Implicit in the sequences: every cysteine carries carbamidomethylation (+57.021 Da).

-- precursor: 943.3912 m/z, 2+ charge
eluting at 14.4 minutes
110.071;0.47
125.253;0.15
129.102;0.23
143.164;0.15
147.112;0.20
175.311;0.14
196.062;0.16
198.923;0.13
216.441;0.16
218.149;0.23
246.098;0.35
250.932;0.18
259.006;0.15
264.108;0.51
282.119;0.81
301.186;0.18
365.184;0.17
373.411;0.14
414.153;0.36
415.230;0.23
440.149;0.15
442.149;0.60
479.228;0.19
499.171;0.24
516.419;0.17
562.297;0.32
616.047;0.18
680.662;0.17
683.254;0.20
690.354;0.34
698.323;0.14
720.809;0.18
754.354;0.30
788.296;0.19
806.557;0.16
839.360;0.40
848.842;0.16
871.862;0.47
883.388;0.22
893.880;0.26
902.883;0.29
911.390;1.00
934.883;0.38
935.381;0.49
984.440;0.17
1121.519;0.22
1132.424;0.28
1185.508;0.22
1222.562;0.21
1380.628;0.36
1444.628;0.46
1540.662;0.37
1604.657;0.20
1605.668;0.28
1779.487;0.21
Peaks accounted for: 147.112 is y1; 218.149 is y2; 365.184 is y3; 479.228 is y4; 754.354 is y7; 883.388 is y8; 984.440 is y9; 1185.508 is y11; 1444.628 is y14; 1604.657 is y15; 282.119 is b3; 442.149 is b4; 499.171 is b5; 788.296 is b8; 1132.424 is b11; 129.102 is y1-H2O; 301.186 is y3-CH4SO; 415.230 is y4-CH4SO; 562.297 is y5-CH4SO; 690.354 is y7-CH4SO; 1121.519 is y11-CH4SO; 1222.562 is y12-CH4SO; 1380.628 is y14-CH4SO; 1540.662 is y15-CH4SO; 264.108 is b3-H2O; 683.254 is b7-H2O; 414.153 is a4; 911.390 is parent-CH4SO++; 934.883 is parent-NH3++; 110.071 is imm(H); 935.381 is parent-NH3++ iso1; 1605.668 is y15 iso1
Putative peptide: GSHCGTTSNTEGAFNM(+15.99)AK
Confidence: 99%
Molecular formula: C74H116N24O30S2; Theoretical neutral mass: 1884.7731 Da; Error: -2.8 ppm; Cleavages seen: 12 of 17; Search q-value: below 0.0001; Protein: Uncharacterized protein LOC116308546 (LOC116308546, A0A6P8JEN2); Precursor neutral mass: 1884.768 Da; Residues the ladder does not order: G1-H3, G12-F14

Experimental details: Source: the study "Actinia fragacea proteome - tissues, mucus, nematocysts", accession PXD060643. The material is from Actinia fragacea. The sample: material: nematocysts; extract: SDT buffer protein extract, trypsin digest. Protease for the digest: trypsin. These spectra were measured on Q Exactive HF.